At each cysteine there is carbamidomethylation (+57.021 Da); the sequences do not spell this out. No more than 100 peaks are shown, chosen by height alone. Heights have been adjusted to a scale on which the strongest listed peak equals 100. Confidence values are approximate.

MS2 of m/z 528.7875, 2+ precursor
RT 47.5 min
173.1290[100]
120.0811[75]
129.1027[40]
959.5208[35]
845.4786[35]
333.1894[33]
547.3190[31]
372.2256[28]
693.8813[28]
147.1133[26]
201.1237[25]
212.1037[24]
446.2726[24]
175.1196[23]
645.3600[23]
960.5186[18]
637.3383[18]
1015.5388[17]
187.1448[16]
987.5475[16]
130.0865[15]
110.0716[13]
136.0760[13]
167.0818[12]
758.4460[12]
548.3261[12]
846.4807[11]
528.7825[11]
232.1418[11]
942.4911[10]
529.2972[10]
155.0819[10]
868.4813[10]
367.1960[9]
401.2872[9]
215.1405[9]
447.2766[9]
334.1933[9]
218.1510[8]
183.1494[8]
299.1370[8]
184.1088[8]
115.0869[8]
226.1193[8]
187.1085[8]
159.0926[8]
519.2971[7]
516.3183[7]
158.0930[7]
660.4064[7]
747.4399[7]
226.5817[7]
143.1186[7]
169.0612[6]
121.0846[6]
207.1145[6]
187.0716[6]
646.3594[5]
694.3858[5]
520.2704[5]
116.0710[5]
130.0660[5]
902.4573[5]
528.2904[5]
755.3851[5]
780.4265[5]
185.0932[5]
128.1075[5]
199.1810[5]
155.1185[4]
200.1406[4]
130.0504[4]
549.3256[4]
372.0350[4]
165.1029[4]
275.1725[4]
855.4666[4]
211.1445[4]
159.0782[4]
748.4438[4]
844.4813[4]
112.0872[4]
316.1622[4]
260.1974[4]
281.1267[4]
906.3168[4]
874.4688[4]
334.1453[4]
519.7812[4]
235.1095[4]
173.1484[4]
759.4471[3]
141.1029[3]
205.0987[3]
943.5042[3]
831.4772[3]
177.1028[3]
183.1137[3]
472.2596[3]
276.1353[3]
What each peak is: 112.0872 -> imm. R-17; 158.0930 -> y1-17; 175.1196 -> y1; 184.1088 -> a2; 212.1037 -> b2; 281.1267 -> b3-18; 299.1370 -> b3; 401.2872 -> y3; 516.3183 -> y4; 519.7812 -> p-18^2+; 645.3600 -> y5; 646.3594 -> y5 isotope; 758.4460 -> y6; 759.4471 -> y6 isotope; 845.4786 -> y7; 846.4807 -> y7 isotope; 942.4911 -> y8-17; 959.5208 -> y8; 960.5186 -> y8 isotope
Match: PNSLEDLLR
Confidence in the match: 99%
Other candidates: none found
Modified residues: none; Calculated monoisotopic mass: 1055.5611 Da; Explained intensity: 22%; Bonds covered: 7 of 8; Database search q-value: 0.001; Precursor neutral mass: 1055.560 Da; Cleavage: one end was not made by the enzyme; Order not fixed by the main ion series: none

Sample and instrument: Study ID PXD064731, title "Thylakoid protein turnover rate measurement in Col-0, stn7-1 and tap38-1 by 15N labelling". Material from Arabidopsis thaliana was analysed. Recorded for this sample: strain: Col-0; genotype: wild type; treatment: 15N metabolic labelling. Digestion: trypsin. Fragmentation: HCD; instrument: Orbitrap Exploris 240.